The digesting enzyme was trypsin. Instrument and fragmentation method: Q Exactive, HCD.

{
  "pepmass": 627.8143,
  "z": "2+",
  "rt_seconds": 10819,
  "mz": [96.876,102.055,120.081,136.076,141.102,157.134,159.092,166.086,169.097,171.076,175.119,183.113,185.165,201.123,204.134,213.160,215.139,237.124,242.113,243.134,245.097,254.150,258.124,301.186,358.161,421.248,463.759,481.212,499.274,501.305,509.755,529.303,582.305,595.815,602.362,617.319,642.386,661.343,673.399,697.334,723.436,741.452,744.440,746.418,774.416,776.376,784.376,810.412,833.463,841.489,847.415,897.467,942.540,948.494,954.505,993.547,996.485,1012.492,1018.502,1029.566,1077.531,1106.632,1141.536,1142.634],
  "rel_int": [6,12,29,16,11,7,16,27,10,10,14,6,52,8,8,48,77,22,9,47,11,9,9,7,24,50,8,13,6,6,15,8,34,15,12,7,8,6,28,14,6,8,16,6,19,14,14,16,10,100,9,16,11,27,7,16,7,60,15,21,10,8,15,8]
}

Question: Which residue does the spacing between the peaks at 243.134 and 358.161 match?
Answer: They sit 115.027 apart, and that matches aspartate (D) (residue mass 115.027).

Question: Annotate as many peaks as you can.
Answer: [(215.14, "a2"), (1012.49, "y8"), (243.13, "b2"), (120.08, "Imm-F"), (166.09, "y1"), (948.49, "y8-64"), (358.16, "b3"), (237.12, "y2"), (774.42, "b6"), (897.47, "y7"), (509.76, "b8^2+"), (1141.54, "y9"), (595.82, "parent-64^2+"), (1018.50, "b8"), (784.38, "y6"), (481.21, "y4"), (102.06, "Imm-E"), (833.46, "y7-64"), (1077.53, "y9-64"), (954.51, "b8-64"), (746.42, "a6")]

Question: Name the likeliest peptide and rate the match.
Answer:
* LEDIRFPM(+15.99)AF	95%

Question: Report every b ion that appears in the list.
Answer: b2, b3, b6 and b8.